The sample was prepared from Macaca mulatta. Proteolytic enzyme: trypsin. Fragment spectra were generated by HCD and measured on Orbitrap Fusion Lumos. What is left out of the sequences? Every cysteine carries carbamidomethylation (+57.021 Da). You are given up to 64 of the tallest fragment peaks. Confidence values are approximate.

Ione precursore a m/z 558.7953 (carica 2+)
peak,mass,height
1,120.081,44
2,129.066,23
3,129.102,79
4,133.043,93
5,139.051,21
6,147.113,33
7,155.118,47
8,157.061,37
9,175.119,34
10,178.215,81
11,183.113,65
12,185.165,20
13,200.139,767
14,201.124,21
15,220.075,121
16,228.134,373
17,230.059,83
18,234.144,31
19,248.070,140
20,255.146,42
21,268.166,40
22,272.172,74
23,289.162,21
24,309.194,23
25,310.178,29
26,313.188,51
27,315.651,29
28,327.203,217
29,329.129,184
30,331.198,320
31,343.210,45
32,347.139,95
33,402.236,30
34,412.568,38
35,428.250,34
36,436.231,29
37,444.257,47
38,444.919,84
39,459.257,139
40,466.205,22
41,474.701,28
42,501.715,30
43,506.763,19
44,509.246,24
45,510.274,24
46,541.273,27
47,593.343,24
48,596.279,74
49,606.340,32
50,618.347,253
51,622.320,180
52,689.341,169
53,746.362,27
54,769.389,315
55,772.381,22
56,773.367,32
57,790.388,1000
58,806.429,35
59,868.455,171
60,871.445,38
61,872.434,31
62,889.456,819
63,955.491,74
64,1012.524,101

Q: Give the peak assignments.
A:
790.388 y7
889.456 y8
200.139 a2
228.134 b2
327.203 b3
689.341 y6
272.172 y2
183.113 internal VT-18
444.257 y4
343.210 y3
255.146 y2-17
871.445 y8-18
428.250 b4
175.119 y1
773.367 y7-17
872.434 y8-17
436.231 y8-18^2+
310.178 b3-17
309.194 b3-18
772.381 y7-18
201.124 internal VT

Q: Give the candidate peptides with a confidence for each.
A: NLVTMNTAPR, 99%
Probably mixed in: CSVFYGAPSK [z=2] - y1 147.113, y2 234.144, b2 248.070, y3 331.198, b3 347.139, y4 402.236, y5 459.257, y6 622.320, y7 769.389, y8 868.455, y9 955.491